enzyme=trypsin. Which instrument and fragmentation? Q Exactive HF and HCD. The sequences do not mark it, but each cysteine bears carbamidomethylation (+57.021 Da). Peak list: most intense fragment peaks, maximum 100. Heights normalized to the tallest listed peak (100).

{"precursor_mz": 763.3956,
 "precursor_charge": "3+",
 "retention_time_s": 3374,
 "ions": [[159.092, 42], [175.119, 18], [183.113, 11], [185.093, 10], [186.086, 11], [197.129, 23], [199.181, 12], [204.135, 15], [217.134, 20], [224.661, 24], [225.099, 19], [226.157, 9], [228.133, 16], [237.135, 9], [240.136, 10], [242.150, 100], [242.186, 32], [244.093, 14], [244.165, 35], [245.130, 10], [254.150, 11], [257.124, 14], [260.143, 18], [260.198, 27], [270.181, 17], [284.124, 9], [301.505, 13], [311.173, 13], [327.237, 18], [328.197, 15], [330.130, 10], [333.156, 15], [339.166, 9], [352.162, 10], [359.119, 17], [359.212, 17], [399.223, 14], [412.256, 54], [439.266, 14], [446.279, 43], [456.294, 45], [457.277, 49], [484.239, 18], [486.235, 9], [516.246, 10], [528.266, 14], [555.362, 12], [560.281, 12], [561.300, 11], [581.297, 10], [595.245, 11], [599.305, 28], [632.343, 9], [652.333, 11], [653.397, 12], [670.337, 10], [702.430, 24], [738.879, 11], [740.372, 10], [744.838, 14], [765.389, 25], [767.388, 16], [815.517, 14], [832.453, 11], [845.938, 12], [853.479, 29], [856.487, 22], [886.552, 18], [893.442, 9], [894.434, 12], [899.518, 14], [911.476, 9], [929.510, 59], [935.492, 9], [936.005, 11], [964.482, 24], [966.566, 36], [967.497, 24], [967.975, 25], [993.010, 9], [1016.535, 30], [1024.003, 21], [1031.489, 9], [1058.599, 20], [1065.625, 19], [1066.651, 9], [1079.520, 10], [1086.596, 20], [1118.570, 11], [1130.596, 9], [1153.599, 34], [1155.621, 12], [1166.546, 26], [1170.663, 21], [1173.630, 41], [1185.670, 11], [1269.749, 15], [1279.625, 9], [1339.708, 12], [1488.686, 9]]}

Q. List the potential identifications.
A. {"AGLLNEDVHSVHSPSLADWLK": "very strong"}

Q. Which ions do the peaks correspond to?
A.
imm. W	159.09
b3	242.15
y2-H2O	242.19
y2	260.20
int DVH	352.16
int NED	359.12
y3	446.28
int PSLAD	484.24
int LADW	486.24
y4	561.30
b6-NH3	581.30
y5	632.34
y13(2+)	738.88
y7	832.45
y15(2+)	845.94
y8	929.51
y9	1016.54
y18(2+)	1024.00
y10	1153.60
y12	1339.71

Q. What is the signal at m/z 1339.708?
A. The ion at m/z 1339.708 is y12, corresponding to the last 12 residues (SVHSPSLADWLK), charge 1+.

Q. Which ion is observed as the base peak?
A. The m/z 242.150 peak is b3, meaning the first 3 residues (AGL), charge 1+.

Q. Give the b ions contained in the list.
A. b3.